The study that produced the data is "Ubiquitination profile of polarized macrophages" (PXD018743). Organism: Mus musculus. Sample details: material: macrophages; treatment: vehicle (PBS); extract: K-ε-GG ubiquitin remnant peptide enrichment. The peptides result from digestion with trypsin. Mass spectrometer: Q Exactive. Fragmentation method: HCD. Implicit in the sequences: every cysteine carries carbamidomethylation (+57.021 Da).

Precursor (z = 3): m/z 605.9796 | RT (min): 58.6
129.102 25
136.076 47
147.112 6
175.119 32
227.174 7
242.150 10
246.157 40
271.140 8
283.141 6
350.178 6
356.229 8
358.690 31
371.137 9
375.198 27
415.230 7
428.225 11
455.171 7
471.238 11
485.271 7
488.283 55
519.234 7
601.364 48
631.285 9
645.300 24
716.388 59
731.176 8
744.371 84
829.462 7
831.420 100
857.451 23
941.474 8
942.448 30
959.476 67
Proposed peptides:
1) LK(gg)ECVLQDDLLEAR [secure, 99%]
Formula: C76H130N22O27S
Theoretical neutral mass: 1814.9196 Da
Precursor mass error: -1.5 ppm
Matched intensity: 79%
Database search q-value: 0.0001
Protein's organism: Mus musculus
Neutral mass: 1814.917 Da
Order not fixed by the main ion series: L1-K2
Peaks accounted for: y1 at 175.119 | int(LL) at 227.174 | int(LQ) at 242.150 | y2 at 246.157 | b2 at 356.229 | y3 at 375.198 | y8-H2O^2+ at 471.238 | b3 at 485.271 | y4 at 488.283 | y5 at 601.364 | int(K(gg)ECV) at 631.285 | b4 at 645.300 | y6 at 716.388 | b5 at 744.371 | a6 at 829.462 | y7 at 831.420 | b6 at 857.451 | y8-H2O at 941.474 | y8-NH3 at 942.448 | y8 at 959.476